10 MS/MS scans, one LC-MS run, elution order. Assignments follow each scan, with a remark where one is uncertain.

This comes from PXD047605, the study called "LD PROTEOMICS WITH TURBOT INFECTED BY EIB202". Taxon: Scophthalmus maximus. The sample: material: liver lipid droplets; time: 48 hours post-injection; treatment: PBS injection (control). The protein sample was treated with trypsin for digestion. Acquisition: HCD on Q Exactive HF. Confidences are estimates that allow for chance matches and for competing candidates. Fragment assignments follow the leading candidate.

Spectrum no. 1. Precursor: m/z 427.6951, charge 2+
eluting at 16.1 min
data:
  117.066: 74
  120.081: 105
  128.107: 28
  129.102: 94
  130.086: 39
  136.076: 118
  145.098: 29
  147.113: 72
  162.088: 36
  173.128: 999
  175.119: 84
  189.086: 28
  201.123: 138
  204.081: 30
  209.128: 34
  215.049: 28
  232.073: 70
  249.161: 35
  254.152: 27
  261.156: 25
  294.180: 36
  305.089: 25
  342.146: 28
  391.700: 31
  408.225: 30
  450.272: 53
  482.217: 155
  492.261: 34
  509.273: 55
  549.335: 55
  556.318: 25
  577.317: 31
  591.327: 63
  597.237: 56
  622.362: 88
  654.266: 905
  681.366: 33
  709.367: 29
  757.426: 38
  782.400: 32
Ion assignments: no assignments
Ranking: no reliable match

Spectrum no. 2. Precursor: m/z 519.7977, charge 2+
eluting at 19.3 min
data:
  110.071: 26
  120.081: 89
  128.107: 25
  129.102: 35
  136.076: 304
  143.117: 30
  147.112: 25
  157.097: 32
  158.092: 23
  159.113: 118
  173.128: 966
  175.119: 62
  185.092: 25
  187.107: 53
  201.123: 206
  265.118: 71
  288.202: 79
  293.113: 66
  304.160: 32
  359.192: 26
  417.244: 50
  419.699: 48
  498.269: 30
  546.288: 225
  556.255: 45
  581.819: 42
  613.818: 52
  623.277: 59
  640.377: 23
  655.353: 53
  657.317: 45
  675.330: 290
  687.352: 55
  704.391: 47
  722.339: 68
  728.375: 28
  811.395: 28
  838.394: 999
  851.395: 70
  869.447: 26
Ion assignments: no assignments
Ranking: no confident match

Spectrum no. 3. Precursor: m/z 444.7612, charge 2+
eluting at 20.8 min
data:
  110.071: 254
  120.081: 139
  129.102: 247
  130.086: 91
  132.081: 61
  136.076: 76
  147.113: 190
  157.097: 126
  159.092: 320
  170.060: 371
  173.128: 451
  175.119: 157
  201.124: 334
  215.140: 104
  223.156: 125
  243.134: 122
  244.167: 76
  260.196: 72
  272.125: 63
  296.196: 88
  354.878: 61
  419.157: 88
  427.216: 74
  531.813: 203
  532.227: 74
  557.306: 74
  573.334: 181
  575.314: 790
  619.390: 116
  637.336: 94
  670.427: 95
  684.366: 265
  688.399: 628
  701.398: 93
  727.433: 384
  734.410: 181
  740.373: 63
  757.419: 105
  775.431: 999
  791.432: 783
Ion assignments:
175.119 y1
575.314 y5
688.399 y6
775.431 y7
201.124 b2
557.306 y5-H2O
757.419 y7-H2O
296.196 b3-H2O
173.128 a2
215.140 int TL
243.134 int LE
Ranking:
1. LSLEGTLR (85%)
2. something else (15%)
PTMs: none
Calculated monoisotopic mass: 887.5076 Da
Stretches of unproven order: E4-L7

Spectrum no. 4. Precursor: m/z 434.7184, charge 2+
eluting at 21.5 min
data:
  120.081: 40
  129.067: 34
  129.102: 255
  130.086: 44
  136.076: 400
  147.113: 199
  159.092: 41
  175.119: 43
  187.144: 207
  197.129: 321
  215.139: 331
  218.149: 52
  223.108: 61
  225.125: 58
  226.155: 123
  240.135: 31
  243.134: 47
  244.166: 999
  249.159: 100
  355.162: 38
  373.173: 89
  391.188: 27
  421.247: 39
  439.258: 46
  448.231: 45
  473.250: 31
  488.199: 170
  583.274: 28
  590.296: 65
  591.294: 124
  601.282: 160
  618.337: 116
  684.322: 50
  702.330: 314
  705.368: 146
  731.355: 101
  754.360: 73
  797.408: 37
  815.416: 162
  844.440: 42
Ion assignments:
175.119 y1
448.231 y3
618.337 y5
705.368 y6
223.108 a2
136.076 immonium Y
159.092 immonium W
Ranking:
1. YSGLWSR (80%)
2. something else (20%)

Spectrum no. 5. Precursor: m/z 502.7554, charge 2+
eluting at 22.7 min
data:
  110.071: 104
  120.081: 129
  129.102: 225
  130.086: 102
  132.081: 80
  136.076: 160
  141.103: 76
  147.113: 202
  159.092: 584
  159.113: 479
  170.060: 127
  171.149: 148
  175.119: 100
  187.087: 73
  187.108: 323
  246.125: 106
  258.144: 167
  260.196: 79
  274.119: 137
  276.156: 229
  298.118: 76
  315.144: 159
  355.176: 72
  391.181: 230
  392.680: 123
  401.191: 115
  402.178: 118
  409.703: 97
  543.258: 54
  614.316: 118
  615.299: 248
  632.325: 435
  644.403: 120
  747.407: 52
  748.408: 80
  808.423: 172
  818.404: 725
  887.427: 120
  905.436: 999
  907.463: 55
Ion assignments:
147.113 y1
276.156 y2
391.181 y3
632.325 y5
818.404 y6
409.703 y6^2
905.436 y7
187.108 b2
129.102 y1-H2O
130.086 y1-NH3
258.144 y2-H2O
614.316 y5-H2O
615.299 y5-NH3
401.191 y6-NH3^2
887.427 y7-H2O
355.176 b3-H2O
159.113 a2
246.125 int SW-CO
274.119 int SW
315.144 int WQ
402.178 int SWQ
543.258 int WQID
159.092 immonium W
Ranking:
1. VSWQIDEK (95%)
PTMs: none
Calculated monoisotopic mass: 1003.4975 Da
Stretches of unproven order: Q4-I5

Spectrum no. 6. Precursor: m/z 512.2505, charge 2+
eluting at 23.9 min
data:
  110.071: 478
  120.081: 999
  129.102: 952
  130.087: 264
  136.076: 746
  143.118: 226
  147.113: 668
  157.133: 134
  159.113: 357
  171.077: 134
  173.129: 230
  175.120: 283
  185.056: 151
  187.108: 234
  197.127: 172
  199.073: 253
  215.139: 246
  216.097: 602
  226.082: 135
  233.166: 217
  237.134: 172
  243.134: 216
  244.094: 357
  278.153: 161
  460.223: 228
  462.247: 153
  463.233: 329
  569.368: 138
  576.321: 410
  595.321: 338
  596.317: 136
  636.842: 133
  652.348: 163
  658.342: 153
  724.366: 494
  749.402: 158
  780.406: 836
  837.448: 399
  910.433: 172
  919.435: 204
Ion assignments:
147.113 y1
278.153 y2
463.233 y4
576.321 y5
780.406 y7
244.094 b2
129.102 y1-H2O
130.087 y1-NH3
226.082 b2-H2O
216.097 a2
120.081 immonium F
Ranking:
1. NEGFINAMK (85%)
2. something else (15%)
PTMs: none
Calculated monoisotopic mass: 1022.4855 Da
Stretches of unproven order: N1-E2, G3-F4, N6-A7

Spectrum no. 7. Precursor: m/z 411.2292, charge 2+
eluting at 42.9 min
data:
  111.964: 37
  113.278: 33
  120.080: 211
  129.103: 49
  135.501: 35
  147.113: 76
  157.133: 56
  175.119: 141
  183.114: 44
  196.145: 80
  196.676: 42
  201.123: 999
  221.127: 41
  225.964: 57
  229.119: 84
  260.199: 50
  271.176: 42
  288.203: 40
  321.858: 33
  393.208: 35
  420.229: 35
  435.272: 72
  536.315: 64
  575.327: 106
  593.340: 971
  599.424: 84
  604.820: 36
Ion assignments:
175.119 y1
288.203 y2
435.272 y3
536.315 y4
593.340 y5
229.119 b2
271.176 y2-NH3
575.327 y5-H2O
201.123 a2
120.080 immonium F
Ranking:
1. DLGTFLR (80%)
2. DIGTFLR (10%)

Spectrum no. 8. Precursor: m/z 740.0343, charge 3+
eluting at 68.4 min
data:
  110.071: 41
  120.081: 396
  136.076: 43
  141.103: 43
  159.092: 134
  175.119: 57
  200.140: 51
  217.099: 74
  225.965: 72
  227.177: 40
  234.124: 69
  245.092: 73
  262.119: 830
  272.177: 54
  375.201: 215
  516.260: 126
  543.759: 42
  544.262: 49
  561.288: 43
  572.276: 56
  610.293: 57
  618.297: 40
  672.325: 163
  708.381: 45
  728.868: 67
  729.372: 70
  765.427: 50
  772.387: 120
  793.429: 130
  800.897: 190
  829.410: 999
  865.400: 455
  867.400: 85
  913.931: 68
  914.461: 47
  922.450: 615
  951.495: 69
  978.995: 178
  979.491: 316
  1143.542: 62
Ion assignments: no assignments
Ranking: no peptide assigned

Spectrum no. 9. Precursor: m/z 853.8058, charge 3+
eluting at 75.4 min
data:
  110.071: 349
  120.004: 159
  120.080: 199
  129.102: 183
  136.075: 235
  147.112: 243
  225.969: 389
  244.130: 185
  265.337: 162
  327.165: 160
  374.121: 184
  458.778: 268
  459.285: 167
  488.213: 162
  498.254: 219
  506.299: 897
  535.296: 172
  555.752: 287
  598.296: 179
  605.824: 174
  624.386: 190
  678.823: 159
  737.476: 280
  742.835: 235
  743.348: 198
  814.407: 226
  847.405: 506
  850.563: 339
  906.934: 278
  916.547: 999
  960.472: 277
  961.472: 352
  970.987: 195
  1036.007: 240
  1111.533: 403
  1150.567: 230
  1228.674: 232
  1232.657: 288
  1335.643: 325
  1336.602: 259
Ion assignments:
147.112 y1
506.299 y4
916.547 y8
458.778 y8^2
1232.657 y11
624.386 b5
737.476 b6
850.563 b7
1228.674 b11
129.102 y1-H2O
244.130 int SGV
110.071 immonium H
120.080 immonium F
136.075 immonium Y
Ranking:
1. IILHFLISM[Oxidation]SGVNSDPSLLPYVK (90%)
PTMs: oxidation on M9
Calculated monoisotopic mass: 2558.3818 Da
Stretches of unproven order: I1-F5, S8-G11, N13-D15, P16-L19, P20-V22

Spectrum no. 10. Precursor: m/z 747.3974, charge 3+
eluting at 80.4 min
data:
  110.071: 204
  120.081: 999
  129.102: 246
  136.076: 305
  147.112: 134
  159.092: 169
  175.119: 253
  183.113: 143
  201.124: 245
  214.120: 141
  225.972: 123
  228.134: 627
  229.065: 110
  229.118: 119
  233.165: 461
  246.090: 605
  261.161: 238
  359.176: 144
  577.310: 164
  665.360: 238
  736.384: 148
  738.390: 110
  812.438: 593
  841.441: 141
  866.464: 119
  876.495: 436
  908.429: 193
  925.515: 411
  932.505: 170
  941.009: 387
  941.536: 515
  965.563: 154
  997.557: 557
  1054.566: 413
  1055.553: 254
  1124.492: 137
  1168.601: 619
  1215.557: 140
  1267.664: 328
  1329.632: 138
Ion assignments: no assignments
Ranking: no reliable match